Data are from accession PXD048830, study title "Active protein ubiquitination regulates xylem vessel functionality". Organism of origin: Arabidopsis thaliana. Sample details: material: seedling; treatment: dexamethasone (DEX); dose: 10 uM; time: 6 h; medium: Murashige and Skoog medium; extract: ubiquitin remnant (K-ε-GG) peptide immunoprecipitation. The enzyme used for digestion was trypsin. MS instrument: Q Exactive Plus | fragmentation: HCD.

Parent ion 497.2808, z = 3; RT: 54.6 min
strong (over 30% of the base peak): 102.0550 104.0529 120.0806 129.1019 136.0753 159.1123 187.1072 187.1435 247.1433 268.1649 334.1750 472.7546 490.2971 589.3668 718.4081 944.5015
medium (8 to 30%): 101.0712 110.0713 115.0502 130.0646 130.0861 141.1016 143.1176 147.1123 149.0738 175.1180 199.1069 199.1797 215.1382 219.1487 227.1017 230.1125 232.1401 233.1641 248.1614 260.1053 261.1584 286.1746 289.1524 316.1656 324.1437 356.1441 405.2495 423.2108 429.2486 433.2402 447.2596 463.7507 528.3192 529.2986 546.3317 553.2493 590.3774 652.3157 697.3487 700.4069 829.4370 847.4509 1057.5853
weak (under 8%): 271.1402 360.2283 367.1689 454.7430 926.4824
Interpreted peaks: y_1 147.1123; y_2 248.1614; y_3 490.2971; y_4 589.3668; y_5 718.4081; y_6 847.4509; y_7 944.5015; y_7(2+) 472.7546; y_8 1057.5853; y_8(2+) 529.2986; b_2 187.1072; b_3 286.1746; b_4 433.2402; b_5 546.3317; y_1-H2O 129.1019; y_1-NH3 130.0861; y_6-H2O 829.4370; y_7-H2O(2+) 463.7507; b_3-H2O 268.1649; b_5-H2O 528.3192; a_2 159.1123; a_4 405.2495; int(PE-CO) 199.1069; int(VF-CO) 219.1487; int(PE) 227.1017; int(FL-CO) 233.1641; int(VF) 247.1433; int(FL) 261.1584; int(SVF-H2O) 316.1656; int(SVF) 334.1750; int(PEE) 356.1441; int(VFL) 360.2283; int(SVFL) 447.2596; int(PEEVK[GG]) 697.3487; imm. E 102.0550; imm. F 120.0806
Leading candidate: VSVFLPEEVK[GG]TK (99%)
Modified residues: a diglycine remnant of ubiquitin on K10
Elemental formula: C68H112N16O21
Theoretical neutral mass: 1488.8188 Da
Explained intensity: 71%
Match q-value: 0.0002